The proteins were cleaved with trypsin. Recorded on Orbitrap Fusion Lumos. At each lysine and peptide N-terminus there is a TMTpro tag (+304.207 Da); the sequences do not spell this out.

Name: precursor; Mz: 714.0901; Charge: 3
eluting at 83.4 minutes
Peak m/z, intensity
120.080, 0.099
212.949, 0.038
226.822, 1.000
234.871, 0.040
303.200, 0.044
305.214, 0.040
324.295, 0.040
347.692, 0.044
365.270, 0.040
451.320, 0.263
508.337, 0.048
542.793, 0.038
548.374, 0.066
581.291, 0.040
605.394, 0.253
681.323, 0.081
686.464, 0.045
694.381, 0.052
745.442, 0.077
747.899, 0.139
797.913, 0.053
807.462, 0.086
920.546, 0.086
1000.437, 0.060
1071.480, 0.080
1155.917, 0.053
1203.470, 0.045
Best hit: M[+15.9949]ELLLLSNSTLPGK - 99%
Mods: oxidation on M1 | Monoisotopic mass: 2139.2470 Da | Explained intensity: 31% | Stretches of unproven order: M1-E2, L6-L11
Identified fragments: {"y3++": 303.200, "intact tag": 305.214, "y1": 451.320, "y2": 508.337, "b2": 581.291, "y3": 605.394, "b3": 694.381, "b4": 807.462, "b5": 920.546}